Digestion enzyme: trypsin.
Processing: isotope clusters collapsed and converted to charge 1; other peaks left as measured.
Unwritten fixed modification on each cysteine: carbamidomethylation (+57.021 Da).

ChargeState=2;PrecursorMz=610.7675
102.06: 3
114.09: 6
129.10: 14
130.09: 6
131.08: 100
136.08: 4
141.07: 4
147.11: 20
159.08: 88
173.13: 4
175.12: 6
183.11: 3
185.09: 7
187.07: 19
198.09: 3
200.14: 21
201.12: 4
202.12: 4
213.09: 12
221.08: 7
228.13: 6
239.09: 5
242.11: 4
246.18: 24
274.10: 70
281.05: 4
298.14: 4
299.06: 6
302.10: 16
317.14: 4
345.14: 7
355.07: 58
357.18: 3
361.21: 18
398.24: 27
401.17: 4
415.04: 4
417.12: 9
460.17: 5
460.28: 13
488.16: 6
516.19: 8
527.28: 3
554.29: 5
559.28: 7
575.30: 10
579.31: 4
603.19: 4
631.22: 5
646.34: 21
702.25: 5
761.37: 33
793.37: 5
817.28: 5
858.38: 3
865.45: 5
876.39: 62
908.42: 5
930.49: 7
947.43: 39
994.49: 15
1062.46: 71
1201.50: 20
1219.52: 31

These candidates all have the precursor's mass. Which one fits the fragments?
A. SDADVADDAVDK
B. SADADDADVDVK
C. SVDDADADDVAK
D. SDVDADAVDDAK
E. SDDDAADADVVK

The answer is SADADDADVDVK, option B. Ion matches (b and y): 4 for A, 14 for B, 1 for C, 1 for D and 4 for E.

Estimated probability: 99%
Fragment ions: 129.10 y1-H2O, 130.09 y1-NH3, 131.08 a2, 141.07 b2-H2O, 147.11 y1, 159.08 b2, 187.07 int. AD, 246.18 y2, 274.10 b3, 302.10 int. DAD, 317.14 a4, 345.14 b4, 361.21 y3, 401.17 int. DADV, 417.12 int. DADD, 460.17 b5, 460.28 y4, 575.30 y5, 646.34 y6, 761.37 y7, 858.38 y8-H2O, 876.39 y8, 947.43 y9, 1062.46 y10